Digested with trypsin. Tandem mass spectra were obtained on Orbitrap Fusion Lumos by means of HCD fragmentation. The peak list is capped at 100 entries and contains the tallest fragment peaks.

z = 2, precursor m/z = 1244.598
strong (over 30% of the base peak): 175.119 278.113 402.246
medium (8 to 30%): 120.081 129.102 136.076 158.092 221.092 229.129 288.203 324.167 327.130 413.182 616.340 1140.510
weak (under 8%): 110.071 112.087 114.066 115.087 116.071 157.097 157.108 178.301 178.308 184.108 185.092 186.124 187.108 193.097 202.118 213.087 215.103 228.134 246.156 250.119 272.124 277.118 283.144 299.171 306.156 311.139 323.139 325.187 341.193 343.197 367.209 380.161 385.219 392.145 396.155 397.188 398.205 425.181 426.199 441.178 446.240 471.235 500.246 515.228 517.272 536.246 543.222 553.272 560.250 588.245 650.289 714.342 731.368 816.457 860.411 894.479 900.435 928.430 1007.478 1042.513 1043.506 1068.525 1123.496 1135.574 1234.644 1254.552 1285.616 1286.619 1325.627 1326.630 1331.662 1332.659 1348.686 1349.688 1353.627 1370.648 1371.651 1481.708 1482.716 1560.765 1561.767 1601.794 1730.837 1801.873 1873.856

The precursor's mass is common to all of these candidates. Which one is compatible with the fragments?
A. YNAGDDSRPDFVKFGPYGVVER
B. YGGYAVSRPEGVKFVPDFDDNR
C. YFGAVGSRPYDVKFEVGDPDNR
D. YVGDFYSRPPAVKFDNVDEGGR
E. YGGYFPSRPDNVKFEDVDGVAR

E - YGGYFPSRPDNVKFEDVDGVAR. Matched b and y ions per candidate: 3 for A, 4 for B, 2 for C, 1 for D and 21 for E.

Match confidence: 99%
Annotation:
- 402.246: y4
- 278.113: b3
- 175.119: y1
- 136.076: immonium Y
- 616.340: y6
- 413.182: a4
- 1140.510: b10
- 229.129: y2-17
- 221.092: b2
- 129.102: internal GV-28
- 120.081: immonium F
- 158.092: y1-17
- 327.130: internal PDN
- 1349.688: y12 isotope
- 193.097: a2
- 1348.686: y12
- 1326.630: a12 isotope
- 560.250: a5
- 1561.767: y14 isotope
- 928.430: b8
- 272.124: internal VDG
- 1325.627: a12
- 1007.478: y9
- 385.219: y4-17
- 731.368: y7
- 1254.552: b11
- 246.156: y2
- 1135.574: y10
- 157.097: internal GV
- 1560.765: y14
- 426.199: internal PDNV
- 553.272: internal PSRPD
- 900.435: a8
- 112.087: immonium R-17
- 185.092: internal PS
- 441.178: b4
- 392.145: internal FED
- 425.181: internal GGYF
- 860.411: y8
- 283.144: internal YF-28
- 500.246: y5-17
- 341.193: internal PSR
- 517.272: y5
- 1482.716: b13 isotope
- 213.087: internal PD
- 1353.627: b12
- 187.108: internal DV-28
- 250.119: a3
- 215.103: internal DV
- 1332.659: y12-17 isotope
- 157.108: y1-18
- 277.118: internal FE
- 228.134: internal GVA
- 311.139: internal YF
- 588.245: b5
- 714.342: y7-17
- 1331.662: y12-17
- 1234.644: y11
- 1481.708: b13